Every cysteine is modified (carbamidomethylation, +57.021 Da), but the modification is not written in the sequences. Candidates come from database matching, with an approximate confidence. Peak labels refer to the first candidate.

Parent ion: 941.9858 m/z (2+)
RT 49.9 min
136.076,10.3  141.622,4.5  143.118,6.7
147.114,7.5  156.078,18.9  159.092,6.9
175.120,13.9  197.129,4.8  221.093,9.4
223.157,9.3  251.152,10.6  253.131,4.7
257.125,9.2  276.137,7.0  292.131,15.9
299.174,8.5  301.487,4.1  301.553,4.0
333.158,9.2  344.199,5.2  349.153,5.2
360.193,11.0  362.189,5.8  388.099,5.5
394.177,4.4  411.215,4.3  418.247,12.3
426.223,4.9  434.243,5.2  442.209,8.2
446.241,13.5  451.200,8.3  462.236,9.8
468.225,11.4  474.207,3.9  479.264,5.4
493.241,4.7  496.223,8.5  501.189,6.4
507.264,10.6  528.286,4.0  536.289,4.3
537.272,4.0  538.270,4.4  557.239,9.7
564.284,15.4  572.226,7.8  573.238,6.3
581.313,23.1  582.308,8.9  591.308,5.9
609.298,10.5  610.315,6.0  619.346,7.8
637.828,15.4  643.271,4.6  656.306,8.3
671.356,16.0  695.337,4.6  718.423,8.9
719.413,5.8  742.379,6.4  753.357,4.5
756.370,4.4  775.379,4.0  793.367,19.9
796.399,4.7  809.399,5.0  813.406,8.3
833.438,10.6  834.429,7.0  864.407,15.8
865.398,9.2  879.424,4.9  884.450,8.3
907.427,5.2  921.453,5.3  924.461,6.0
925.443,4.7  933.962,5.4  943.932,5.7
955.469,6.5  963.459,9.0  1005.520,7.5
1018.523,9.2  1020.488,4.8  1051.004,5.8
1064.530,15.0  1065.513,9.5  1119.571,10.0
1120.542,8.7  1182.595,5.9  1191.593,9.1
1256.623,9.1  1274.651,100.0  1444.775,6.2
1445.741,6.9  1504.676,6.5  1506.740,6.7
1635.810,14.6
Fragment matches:
mz,ion
156.08,y1 +H
257.13,y2 +T
442.21,y4 +GQ
557.24,y5 +D
656.31,y6 +V
793.37,y7 +H
864.41,y8 +A
963.46,y9 +V
1064.53,y10 +T
1274.65,y12 +PI
637.83,y12++
1444.78,y14 +GL
221.09,b2 +YG
292.13,b3 +A
496.22,b5 +FG
609.30,b6 +L
1256.62,y12-H2O
591.31,b6-H2O
468.23,a5
581.31,a6
276.14,internal-GAF
333.16,internal-GAFG
136.08,Y immonium
Candidates:
  YGAFGLPITVAHVDGQTH (confident)
Modified residues: none
Molecular formula: C86H127N23O25
Calculated mass: 1881.9373 Da
Explained intensity: 40%
Cleavages seen: 14 of 17
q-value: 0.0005
Source protein: Glutathione S-transferase kappa 1 (GSTK1, Q9Y2Q3)
Neutral mass: 1881.957 Da
Specificity: one end was not made by the enzyme
Residues whose order the peaks leave open: Y1-G2, P7-I8, G15-Q16

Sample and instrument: The sample material stems from Homo sapiens. Recorded for this sample: material: kidney biopsy, formalin-fixed paraffin-embedded; clinical group: focal segmental glomerulosclerosis (children). The digest was prepared with trypsin. Spectra were acquired by HCD fragmentation; the instrument was Q Exactive HF.